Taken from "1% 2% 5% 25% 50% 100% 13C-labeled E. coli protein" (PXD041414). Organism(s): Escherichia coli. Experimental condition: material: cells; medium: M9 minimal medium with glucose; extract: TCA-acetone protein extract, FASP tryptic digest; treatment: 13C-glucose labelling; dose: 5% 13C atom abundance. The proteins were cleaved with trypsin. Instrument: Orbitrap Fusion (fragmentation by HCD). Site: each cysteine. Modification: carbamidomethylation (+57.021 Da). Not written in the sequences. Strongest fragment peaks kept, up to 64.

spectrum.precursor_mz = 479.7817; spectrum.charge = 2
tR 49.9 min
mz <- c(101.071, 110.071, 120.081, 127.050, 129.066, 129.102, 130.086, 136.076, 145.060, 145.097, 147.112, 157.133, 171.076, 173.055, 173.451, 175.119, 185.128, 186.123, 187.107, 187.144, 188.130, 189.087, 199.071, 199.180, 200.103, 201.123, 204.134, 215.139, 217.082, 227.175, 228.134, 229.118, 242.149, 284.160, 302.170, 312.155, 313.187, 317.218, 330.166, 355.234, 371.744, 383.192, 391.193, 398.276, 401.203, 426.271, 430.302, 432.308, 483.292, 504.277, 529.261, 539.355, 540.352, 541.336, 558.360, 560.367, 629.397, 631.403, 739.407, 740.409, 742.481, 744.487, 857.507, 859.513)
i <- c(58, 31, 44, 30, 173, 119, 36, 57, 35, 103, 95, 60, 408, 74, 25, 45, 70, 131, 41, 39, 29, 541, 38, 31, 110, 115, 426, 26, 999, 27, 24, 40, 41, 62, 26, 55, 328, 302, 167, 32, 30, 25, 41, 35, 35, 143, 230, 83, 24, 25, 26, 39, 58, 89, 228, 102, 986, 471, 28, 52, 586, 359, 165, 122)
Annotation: b2 217.08, y6 629.40, y7 742.48, a2 189.09, y2 204.13, internal IAQ 313.19, y3 317.22, y4 430.30, y5 558.36, b3 330.17, y8 857.51, internal IAQL 426.27, y2-H2O 186.12, y1-H2O 129.10, internal DI-CO 201.12, internal AQ 200.10, y1 147.11, y5-NH3 541.34, internal IA 185.13, internal IA-CO 157.13, imm. Q 101.07, b3-H2O 312.16, internal QL 242.15, y2-NH3 187.11, internal DI 229.12, b2-H2O 199.07, y1-NH3 130.09, b4 401.20, internal QLL 355.23, internal LL-CO 199.18, y7++ 371.74, internal LL 227.18, b5 529.26, a3 302.17, b4-H2O 383.19
Assignment: TDIAQLLGK (secure)
Chemical formula: C42H75N11O14
Theoretical neutral mass: 957.5495 Da
Share of listed intensity explained: 71%
Cleavages seen: 8 of 8
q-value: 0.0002
Order taken from the database: none